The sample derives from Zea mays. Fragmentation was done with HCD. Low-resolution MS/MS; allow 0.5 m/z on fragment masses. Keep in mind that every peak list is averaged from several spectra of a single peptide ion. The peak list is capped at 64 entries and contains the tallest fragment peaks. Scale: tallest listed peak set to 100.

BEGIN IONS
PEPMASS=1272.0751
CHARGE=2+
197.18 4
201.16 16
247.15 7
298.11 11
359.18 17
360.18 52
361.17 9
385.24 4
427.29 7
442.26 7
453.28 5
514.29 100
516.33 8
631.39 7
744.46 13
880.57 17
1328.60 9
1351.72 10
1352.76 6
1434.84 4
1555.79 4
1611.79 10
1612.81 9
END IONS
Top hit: IMDIASTEAGNIDSYSIFTPTC(+57.02)H, tentative
Interpreted peaks: 514.29 y4+ | 1611.79 y14+ | 360.18 b3+ | 631.39 b6+ | 298.11 y2-H2O+ | 744.46 y6-H2O+ | 516.33 a5+ | 361.17 b3+ iso1 | 1612.81 y14+ iso1